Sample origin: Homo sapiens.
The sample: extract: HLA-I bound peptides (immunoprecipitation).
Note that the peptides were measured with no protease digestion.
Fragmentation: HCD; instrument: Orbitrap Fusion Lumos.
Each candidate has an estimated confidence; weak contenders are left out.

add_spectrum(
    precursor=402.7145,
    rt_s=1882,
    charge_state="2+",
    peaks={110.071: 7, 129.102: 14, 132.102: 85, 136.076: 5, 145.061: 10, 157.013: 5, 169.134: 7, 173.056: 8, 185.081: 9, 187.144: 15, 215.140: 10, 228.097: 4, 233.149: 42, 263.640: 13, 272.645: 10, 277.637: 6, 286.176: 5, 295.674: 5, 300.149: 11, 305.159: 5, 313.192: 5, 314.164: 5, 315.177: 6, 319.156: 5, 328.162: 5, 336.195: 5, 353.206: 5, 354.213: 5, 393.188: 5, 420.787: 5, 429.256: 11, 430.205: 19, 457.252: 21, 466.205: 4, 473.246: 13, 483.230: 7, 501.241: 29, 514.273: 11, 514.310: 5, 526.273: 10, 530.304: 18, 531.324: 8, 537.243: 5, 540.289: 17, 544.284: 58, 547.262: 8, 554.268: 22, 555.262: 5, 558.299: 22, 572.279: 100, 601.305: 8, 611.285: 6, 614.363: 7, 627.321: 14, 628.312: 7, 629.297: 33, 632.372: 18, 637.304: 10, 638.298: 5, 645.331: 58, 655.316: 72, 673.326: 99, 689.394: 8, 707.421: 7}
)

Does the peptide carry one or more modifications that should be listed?
No.

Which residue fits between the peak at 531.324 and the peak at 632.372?
That is a gap of 101.048, so it matches threonine (T) (residue mass 101.048).

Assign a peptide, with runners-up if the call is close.
  DGTRAATI (confidence 0.99)

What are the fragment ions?
572.279 -> b6; 673.326 -> b7; 132.102 -> y1; 655.316 -> b7-H2O; 645.331 -> a7; 544.284 -> a6; 233.149 -> y2; 501.241 -> b5; 554.268 -> b6-H2O; 430.205 -> b4; 632.372 -> y6; 473.246 -> a5; 145.061 -> a2; 215.140 -> y2-H2O; 531.324 -> y5; 689.394 -> y7; 173.056 -> b2; 614.363 -> y6-H2O; 483.230 -> b5-H2O; 315.177 -> int GTR; 277.637 -> b6-H2O++; 336.195 -> y7-H2O++; 328.162 -> b7-H2O++; 286.176 -> y3-H2O

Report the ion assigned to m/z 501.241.
The ion b5 gives the peak at m/z 501.241; it corresponds to the first 5 residues (DGTRA), charge 1+.

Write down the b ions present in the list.
b2, b4, b5, b6 and b7.